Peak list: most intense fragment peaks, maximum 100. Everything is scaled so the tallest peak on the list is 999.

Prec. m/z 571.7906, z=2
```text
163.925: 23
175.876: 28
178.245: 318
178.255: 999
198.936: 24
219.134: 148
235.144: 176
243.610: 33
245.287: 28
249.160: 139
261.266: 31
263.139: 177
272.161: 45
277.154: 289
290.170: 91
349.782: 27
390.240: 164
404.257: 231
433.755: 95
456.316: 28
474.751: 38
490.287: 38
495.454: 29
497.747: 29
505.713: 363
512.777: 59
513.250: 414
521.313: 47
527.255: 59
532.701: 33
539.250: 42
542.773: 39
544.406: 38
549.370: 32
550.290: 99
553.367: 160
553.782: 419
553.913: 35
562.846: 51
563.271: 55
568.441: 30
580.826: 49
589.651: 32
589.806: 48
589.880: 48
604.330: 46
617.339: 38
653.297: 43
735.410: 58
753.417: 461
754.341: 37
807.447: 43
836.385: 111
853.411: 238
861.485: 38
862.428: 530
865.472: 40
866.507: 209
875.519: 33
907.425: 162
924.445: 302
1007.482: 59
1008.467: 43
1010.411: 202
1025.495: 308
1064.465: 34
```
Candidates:
#1 YVFENTVATV, 99%
PTMs: none; Taxon: Homo sapiens; Precursor neutral mass: 1141.567 Da
Explained peaks: [(219.134, "y2"), (235.144, "a2"), (263.139, "b2"), (272.161, "y3-H2O"), (290.170, "y3"), (490.287, "y5"), (539.250, "b4"), (563.271, "parent-NH3^2+"), (604.330, "y6"), (653.297, "b5"), (754.341, "b6"), (836.385, "b7-NH3"), (853.411, "b7"), (862.428, "y8-H2O"), (907.425, "b8-NH3"), (924.445, "b8"), (1007.482, "b9-H2O"), (1008.467, "b9-NH3"), (1025.495, "b9")]

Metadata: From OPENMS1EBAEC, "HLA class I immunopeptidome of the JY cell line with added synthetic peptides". The sample under study is from Homo sapiens. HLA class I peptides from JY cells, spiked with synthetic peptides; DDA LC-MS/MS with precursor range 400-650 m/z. Sample conditions: strain: JY cell line. The peptides were analyzed without enzymatic digestion. The spectra were recorded with CID fragmentation.